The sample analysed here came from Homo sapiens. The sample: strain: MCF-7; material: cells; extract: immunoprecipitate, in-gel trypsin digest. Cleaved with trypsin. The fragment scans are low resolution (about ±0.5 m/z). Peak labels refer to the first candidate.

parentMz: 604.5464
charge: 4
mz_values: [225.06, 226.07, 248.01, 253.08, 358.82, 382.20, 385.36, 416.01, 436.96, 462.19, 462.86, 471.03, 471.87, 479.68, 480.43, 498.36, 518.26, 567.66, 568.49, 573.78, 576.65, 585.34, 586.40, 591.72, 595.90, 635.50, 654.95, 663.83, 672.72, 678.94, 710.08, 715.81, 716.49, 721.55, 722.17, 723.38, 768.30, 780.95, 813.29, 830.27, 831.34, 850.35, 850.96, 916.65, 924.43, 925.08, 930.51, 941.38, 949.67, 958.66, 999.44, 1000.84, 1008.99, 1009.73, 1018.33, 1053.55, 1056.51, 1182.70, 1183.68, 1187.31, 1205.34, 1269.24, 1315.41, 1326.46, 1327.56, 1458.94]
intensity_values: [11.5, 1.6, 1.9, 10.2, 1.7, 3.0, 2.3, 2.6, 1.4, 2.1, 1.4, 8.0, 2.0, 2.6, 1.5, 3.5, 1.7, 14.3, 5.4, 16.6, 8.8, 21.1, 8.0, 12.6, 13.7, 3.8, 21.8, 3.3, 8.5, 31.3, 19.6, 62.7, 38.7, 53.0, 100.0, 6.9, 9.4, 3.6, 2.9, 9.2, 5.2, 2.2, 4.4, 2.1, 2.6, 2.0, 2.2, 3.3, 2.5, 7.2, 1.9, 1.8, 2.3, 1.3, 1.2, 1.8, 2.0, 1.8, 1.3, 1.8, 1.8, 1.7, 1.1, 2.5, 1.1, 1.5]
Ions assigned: y3 (385.36); y4 (498.36); y5 (585.34); y6 (716.49); y7 (830.27); y7(2+) (416.01); y8 (958.66); y16(2+) (924.43); y18(3+) (678.94); b2 (253.08); b3 (382.20); b8(2+) (471.03); b10 (1182.70); b10(2+) (591.72); b11(2+) (635.50); b12(2+) (663.83); b15(2+) (850.35); b12-18(2+) (654.95); a2 (225.06); y10(2+) or y15(3+) (573.78); y12-18(2+) or y18-18(3+) (672.72); y5+i (586.40); y7+i (831.34); b10+i (1183.68)
Sequence: (+26.02)-LLEGEESRLESGMQNMSIHTK
Conf.: fairly confident, 85%
Error: -0.2 ppm | Cleavages seen: 13 of 20 | Protein: Keratin, type II cytoskeletal 8 (KRT8, P05787) | Species: Homo sapiens | Measured neutral mass: 2414.156 Da | Order taken from the database: L1-L2, G4-E5, E6-R8, L9-E10, H19-K21